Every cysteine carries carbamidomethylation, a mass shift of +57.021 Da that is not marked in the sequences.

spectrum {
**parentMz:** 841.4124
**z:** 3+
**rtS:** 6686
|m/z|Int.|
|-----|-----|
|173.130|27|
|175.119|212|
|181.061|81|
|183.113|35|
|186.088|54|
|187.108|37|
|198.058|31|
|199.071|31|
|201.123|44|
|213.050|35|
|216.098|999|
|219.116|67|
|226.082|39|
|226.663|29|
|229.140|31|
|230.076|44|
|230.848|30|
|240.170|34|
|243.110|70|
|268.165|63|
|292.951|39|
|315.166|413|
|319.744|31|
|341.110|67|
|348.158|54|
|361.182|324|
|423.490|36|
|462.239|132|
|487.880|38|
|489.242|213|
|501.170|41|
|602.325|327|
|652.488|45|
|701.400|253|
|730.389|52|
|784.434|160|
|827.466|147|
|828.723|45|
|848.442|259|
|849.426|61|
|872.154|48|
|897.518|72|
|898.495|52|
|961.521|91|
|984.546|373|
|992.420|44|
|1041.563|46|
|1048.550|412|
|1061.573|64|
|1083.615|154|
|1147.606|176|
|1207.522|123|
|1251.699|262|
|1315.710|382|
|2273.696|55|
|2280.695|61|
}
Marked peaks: 173.130 SI-28 internal; 175.119 y1; 183.113 SI-18 internal; 186.088 QG internal; 187.108 VS internal; 199.071 b2-17; 201.123 SI internal; 216.098 b2; 230.076 DN internal; 243.110 NQ internal; 268.165 PAV internal; 315.166 b3; 348.158 SIM(ox) internal; 361.182 y3; 462.239 b4; 489.242 y4; 602.325 y5; 701.400 y6; 784.434 y7-64; 848.442 y7; 897.518 y8-64; 961.521 y8; 984.546 y9-64; 1048.550 y9; 1083.615 y10-64; 1147.606 y10; 1207.522 b11; 1251.699 y12-64; 1315.710 y12
Leading candidate: SQVFSTAEDNQPAVSIM(ox)VLQGER - almost certain
Modified residues: oxidation on M17 | Elemental formula: C106H172N30O39S | Calculated monoisotopic mass: 2521.2119 Da | Error: +1.4 ppm | Share of listed intensity explained: 81% | Source protein: Chaperone protein DnaK (dnaK, P55994) | Residues: 417-439 | Species: Helicobacter pylori

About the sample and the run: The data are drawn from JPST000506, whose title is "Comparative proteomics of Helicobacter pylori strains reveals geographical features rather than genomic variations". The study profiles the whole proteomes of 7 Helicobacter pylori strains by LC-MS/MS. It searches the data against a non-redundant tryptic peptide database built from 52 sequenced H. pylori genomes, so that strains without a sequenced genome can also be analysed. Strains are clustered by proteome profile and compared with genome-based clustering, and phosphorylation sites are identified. Sample conditions: organism: Helicobacter pylori. Cleavage enzyme: trypsin.